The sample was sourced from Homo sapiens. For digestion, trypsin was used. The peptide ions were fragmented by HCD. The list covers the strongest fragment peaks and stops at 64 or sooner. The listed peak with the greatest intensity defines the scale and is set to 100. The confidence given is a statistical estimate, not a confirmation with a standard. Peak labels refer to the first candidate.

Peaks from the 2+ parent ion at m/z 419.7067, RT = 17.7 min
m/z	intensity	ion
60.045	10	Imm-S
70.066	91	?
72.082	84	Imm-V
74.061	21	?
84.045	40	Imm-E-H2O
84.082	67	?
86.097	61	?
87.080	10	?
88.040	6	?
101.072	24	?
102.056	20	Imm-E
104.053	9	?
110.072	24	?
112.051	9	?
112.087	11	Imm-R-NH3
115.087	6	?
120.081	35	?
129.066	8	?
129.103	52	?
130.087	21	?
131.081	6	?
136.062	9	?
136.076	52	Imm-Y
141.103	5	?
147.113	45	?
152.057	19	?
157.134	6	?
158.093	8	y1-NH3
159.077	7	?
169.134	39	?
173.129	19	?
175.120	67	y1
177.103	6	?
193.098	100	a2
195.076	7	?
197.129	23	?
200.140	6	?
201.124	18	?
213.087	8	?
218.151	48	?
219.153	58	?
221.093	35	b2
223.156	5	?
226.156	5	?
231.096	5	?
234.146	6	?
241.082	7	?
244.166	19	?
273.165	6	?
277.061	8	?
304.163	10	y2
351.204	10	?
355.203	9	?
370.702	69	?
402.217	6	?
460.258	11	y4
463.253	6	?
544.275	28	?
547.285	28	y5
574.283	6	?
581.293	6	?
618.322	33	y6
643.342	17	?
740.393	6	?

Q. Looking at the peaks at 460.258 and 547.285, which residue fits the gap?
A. Observed difference: 87.027. Matching residue: serine (S). Residue mass: 87.032.

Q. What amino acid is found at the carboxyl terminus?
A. Arginine [R].

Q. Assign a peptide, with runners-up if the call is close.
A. GYASGVER (prob. 98%)